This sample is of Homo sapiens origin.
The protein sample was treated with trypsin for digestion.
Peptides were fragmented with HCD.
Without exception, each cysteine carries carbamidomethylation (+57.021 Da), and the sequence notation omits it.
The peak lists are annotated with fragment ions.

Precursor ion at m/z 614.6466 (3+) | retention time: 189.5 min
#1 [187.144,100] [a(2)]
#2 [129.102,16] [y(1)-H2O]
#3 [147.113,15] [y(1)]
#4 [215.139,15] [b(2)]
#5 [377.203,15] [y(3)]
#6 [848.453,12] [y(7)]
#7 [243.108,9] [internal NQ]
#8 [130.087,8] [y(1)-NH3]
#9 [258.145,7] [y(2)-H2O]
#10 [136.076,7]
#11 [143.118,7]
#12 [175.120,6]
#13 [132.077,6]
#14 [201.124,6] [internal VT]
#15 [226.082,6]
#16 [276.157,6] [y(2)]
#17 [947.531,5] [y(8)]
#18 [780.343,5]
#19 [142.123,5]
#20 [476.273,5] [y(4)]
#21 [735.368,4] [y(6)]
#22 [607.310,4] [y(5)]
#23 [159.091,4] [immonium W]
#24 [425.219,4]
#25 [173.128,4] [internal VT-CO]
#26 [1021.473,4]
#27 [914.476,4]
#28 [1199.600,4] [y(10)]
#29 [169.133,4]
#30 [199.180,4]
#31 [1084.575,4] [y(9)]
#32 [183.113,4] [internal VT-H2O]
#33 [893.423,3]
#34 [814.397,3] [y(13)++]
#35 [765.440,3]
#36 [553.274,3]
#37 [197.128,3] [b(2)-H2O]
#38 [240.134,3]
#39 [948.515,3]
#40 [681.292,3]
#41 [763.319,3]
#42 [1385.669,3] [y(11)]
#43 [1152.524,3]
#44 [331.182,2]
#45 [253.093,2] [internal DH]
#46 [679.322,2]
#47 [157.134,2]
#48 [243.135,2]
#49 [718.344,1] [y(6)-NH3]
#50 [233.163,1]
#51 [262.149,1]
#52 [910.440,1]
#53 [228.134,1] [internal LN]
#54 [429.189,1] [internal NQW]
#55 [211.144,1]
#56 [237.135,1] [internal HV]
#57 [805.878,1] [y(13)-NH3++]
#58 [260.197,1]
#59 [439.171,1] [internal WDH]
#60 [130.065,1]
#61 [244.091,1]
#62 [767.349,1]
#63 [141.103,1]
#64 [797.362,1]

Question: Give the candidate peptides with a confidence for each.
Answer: TLNQWDHVLQMVTEK (confident, 99%)